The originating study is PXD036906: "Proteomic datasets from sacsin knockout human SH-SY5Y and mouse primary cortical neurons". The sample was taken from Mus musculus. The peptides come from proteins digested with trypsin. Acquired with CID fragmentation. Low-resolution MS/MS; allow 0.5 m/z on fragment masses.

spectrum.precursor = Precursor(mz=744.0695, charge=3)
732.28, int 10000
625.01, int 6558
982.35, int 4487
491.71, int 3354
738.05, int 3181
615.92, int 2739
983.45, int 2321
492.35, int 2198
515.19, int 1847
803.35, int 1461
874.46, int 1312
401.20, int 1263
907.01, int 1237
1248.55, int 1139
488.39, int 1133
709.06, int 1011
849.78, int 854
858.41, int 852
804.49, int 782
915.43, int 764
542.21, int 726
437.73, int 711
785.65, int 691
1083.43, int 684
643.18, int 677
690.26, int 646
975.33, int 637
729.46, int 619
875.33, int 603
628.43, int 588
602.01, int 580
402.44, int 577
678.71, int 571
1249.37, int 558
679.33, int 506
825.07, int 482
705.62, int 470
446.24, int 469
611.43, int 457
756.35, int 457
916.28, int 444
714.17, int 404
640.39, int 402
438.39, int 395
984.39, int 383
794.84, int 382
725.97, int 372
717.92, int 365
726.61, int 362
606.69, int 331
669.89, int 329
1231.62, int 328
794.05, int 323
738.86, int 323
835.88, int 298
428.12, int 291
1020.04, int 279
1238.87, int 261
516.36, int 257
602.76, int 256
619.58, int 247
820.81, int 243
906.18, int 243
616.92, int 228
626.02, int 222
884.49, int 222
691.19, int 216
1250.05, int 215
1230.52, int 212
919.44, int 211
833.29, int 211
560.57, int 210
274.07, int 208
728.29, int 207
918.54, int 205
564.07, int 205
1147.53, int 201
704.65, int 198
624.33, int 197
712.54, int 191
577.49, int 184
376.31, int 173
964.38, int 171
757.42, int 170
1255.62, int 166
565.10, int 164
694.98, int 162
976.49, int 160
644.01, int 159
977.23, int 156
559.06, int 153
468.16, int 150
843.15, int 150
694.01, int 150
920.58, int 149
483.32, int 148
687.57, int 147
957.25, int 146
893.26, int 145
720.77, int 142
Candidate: (tmt)-ALYLIATN(deam)GTPELQNPER - fairly confident
Formula: C96[13C]4H161N24[15N]O32
Calculated mass: 2229.1844 Da
Mass error: +1.0 ppm
Intensity explained: 49%
Bond coverage: 10 of 17
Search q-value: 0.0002
Protein match: Serine/threonine-protein kinase PAK 3 (Pak3, Q61036)
Observed mass: 2229.187 Da
Stretches of unproven order: A1-L4, N8-G9, P11-E12, P16-R18
Peak identities: 401.20 is y3, 515.19 is y4, 643.18 is y5, 756.35 is y6, 982.35 is y8, 491.71 is y8²⁺, 1083.43 is y9, 542.21 is y9²⁺, 678.71 is y12²⁺, 690.26 is b4, 803.35 is b5, 874.46 is b6, 488.39 is b7²⁺, 1147.53 is b9, 1248.55 is b10, 625.01 is b10²⁺, 858.41 is b14²⁺, 915.43 is b15²⁺, 615.92 is b10-H2O²⁺, 849.78 is b14-H2O²⁺ or b14-NH3²⁺, 516.36 is y4 13C, 644.01 is y5 13C, 691.19 is b4 13C, 757.42 is y6 13C, 804.49 is b5 13C, 875.33 is b6 13C, 983.45 is y8 13C, 1249.37 is b10 13C